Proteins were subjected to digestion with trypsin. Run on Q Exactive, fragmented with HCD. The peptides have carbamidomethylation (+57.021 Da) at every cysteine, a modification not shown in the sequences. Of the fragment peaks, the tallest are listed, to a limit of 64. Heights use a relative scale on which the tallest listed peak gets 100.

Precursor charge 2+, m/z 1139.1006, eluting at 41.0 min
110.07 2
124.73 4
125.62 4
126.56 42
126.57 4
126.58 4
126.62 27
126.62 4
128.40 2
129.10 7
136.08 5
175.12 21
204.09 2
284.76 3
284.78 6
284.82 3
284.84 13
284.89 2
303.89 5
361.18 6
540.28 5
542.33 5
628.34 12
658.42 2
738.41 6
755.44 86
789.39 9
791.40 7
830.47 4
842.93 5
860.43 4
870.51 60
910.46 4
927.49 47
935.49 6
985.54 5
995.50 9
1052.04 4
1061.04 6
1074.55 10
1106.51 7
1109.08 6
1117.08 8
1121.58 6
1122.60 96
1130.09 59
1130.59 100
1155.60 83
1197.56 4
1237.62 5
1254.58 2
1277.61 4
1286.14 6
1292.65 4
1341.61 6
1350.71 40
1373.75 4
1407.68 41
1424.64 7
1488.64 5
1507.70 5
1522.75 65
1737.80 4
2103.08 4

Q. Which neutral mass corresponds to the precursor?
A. 2276.187 Da, obtained as 2 × (m/z − 1.00728).

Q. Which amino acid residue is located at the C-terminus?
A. The residue is arginine (R).

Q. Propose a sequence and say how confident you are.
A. RIVITGDGDIDHDQALAQAIR
Reliability: near certain, 99%

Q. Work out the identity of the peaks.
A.
175.12  y1+
870.51  y8+
985.54  y9+
1122.60  y10+
1237.62  y11+
1350.71  y12+
1522.75  y14+
1061.04  y20++
755.44  b7+
927.49  b9+
1155.60  b11+
1292.65  b12+
1407.68  b13+
860.43  b16++
995.50  b19++
2103.08  b20+
1052.04  b20++
738.41  b7-NH3+
910.46  b9-NH3+
1130.09  precursor-H2O++
1130.59  precursor-NH3++
110.07  immonium H

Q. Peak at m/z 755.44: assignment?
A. The ion at m/z 755.44 is b7+, corresponding to the first 7 residues (RIVITGD), charge 1+.

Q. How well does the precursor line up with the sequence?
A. That is an error of -0.3 ppm, since the calculated m/z is 1139.1009.